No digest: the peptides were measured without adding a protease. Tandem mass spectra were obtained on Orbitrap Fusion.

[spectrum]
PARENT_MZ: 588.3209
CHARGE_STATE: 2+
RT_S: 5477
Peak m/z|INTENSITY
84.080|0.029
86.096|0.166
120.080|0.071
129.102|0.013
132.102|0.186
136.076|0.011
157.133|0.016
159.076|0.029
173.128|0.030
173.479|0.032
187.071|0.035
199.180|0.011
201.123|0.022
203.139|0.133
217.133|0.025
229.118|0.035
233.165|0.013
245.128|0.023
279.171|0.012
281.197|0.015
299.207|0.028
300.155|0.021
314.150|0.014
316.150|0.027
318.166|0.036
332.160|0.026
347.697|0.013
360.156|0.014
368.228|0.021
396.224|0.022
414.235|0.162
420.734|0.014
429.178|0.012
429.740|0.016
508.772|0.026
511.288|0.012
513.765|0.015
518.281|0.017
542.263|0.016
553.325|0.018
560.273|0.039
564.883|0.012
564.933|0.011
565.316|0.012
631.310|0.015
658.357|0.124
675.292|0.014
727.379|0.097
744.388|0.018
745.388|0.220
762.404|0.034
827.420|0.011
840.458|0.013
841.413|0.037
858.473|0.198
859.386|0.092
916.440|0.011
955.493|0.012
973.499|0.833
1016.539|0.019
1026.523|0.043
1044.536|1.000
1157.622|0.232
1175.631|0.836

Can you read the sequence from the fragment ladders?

From precursor m/z 588.3209 and charge 2+, the neutral mass comes to 1174.627 Da.

y series, C-terminal residue first, counted from water plus a proton (19.018):
y1 132.102: +113.084 = L/I
y2 203.139: +71.037 = A
y3 318.166: +115.027 = D
y5 518.281: +200.115 = a gap that could be L/I + S, or T + V
y7 762.404: +244.123 = a gap that could be F + P, or L/I + M
The whole peptide (MH+) lies 413.23 above the last y ion, matching an unresolved gap

The b ladder begins at 1.007 (a proton) and is read from the N-terminus:
b(n) 299.207: +298.200 = an unresolved gap
b(n) 414.235: +115.028 = D
b(n) 511.288: +97.053 = P
b(n) 658.357: +147.069 = F
b(n) 745.388: +87.031 = S
b(n) 858.473: +113.085 = L/I
b(n) 973.499: +115.026 = D
b(n) 1044.536: +71.037 = A
From: last b ion; to: whole peptide (MH+ - H2O); difference: 113.09 = L/I

Result: [298.200]DPFSLDAL, incomplete where a mass is shown. Mass does not tell L from I, so L stands for either.

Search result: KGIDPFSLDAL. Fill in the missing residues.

KGI accounts for the 298.200 gap (calc. 298.200).
The whole peptide comes to 1174.623 Da, against 1174.627 measured.

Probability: 99%
Interpreted peaks: {"imm. K-NH3": 84.080, "imm. L/I": 86.096, "imm. F": 120.080, "y1": 132.102, "DA-CO internal": 159.076, "SL-CO internal": 173.128, "DA internal": 187.071, "SL internal": 201.123, "y2": 203.139, "PF-CO internal": 217.133, "ID internal": 229.118, "PF internal": 245.128, "b3-H2O": 281.197, "b3": 299.207, "y3-H2O": 300.155, "PFS-H2O internal": 314.150, "SLD internal": 316.150, "y3": 318.166, "PFS internal": 332.160, "DPF internal": 360.156, "b4-H2O": 396.224, "b4": 414.235, "b8-H2O++": 420.734, "b8++": 429.740, "b5": 511.288, "b10-H2O++": 513.765, "y5": 518.281, "PFSLD internal": 560.273, "PFSLDA internal": 631.310, "b6": 658.357, "b7-H2O": 727.379, "y7-H2O": 744.388, "b7": 745.388, "y7": 762.404, "b8-H2O": 840.458, "b8": 858.473, "b9-H2O": 955.493, "b9": 973.499, "a10": 1016.539, "b10-H2O": 1026.523, "b10": 1044.536, "precursor": 1175.631}